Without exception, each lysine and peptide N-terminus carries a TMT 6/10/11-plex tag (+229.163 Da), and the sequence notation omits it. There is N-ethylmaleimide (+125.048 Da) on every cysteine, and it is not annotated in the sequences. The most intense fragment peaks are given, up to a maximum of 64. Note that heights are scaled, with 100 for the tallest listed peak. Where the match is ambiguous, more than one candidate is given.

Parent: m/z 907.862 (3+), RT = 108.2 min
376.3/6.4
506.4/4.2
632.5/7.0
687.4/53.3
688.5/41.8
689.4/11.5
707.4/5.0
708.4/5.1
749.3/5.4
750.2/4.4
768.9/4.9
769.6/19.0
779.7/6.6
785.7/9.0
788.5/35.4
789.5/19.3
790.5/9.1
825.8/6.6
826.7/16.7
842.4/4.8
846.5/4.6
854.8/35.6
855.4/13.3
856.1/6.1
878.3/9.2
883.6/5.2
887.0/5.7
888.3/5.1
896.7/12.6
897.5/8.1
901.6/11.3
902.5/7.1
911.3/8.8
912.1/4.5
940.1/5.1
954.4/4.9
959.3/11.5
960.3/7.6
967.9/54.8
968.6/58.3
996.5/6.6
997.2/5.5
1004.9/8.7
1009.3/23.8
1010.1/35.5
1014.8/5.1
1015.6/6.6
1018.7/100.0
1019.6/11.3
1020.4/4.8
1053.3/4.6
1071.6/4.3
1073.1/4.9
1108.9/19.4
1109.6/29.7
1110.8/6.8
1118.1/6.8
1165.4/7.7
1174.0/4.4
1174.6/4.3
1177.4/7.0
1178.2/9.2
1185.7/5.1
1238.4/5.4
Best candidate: GIAVHPELFS(fo)IDNGLLTPTLK - 35%; else something unlisted - 65%
Annotation:
y1: 376.3
y4: 687.4
y5: 788.5
y6: 901.6
y7: 1014.8
y8: 1071.6
y9: 1185.7
b13 2+: 825.8
b14 2+: 854.8
b15 2+: 911.3
b16 2+: 967.9
y6-H2O: 883.6
y5 isotope: 789.5
y6 isotope: 902.5

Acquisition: The sample analysed here came from Mus musculus. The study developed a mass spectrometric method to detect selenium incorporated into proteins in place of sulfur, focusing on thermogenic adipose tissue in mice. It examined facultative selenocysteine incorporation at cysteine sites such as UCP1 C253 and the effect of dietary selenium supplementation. Proteolysis: trypsin. For these measurements the instrument was LTQ Orbitrap Velos and fragmentation was done by CID. Fragment masses are of low resolution, good to about 0.5 m/z.